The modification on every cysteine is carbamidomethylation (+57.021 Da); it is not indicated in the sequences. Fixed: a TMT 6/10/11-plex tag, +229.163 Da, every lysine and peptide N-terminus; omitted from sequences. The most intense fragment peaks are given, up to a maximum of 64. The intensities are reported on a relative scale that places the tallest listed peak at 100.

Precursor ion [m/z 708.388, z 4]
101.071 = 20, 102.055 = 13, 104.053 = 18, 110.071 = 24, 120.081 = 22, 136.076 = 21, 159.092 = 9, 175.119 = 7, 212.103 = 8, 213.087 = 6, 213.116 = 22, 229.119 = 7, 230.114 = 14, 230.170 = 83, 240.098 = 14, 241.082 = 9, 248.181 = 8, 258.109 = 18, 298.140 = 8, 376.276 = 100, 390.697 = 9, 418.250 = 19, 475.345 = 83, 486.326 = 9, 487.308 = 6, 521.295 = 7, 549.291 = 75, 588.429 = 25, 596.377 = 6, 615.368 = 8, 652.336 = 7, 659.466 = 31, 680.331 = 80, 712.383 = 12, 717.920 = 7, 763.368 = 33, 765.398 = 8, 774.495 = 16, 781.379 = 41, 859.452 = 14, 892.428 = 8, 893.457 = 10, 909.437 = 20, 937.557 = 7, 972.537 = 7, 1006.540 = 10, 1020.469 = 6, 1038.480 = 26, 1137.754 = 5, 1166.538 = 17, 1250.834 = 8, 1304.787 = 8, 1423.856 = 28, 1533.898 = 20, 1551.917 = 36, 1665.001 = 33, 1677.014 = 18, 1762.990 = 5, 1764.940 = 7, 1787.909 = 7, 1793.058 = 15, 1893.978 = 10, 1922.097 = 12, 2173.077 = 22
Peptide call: STMMTQEQIQKEYDALVK (99%)
Chemical formula: C115[13C]12H211N26[15N]3O38S2 | Theoretical neutral mass: 2829.5225 Da | Bonds covered: 16 of 17 | Protein match: Unconventional myosin-VI (MYO6, Q9UM54) | Position in protein: 887-904 | Protein's organism: Homo sapiens | Stretches of unproven order: S1-T2
Assigned peaks: 101.07 is imm(Q), 102.06 is imm(E), 104.05 is imm(M), 136.08 is imm(Y), 212.10 is internal TQ-H2O, 230.11 is internal TQ, 230.17 is tag ion, 240.10 is internal QE-H2O, 258.11 is internal QE, 376.28 is y1, 418.25 is b2, 475.35 is y2, 486.33 is internal QK, 487.31 is internal KE, 521.30 is a3, 549.29 is b3, 588.43 is y3, 615.37 is internal QKE, 652.34 is a4, 659.47 is y4, 680.33 is b4, 763.37 is b5-H2O, 765.40 is internal KEYD, 774.50 is y5, 781.38 is b5, 909.44 is b6, 937.56 is y6, 1020.47 is b7-H2O, 1038.48 is b7, 1166.54 is b8, 1423.86 is y8, 1533.90 is y9-H2O, 1551.92 is y9, 1665.00 is y10, 1764.94 is b11, 1793.06 is y11, 1893.98 is b12, 1922.10 is y12

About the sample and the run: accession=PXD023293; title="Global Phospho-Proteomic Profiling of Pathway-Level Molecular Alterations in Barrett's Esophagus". The analysed material came from Homo sapiens. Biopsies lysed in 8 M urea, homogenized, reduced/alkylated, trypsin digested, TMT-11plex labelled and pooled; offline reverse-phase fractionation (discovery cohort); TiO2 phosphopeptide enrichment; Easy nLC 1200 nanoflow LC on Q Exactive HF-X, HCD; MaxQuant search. The sample: material: esophageal biopsy; multiplexed: Barrett's esophagus, paired adjacent normal and non-Barrett's control biopsies. Cleavage enzyme: trypsin. MS/MS acquired on Q Exactive HF-X. Fragments with a clear isotope pattern were recalculated as singly charged ions.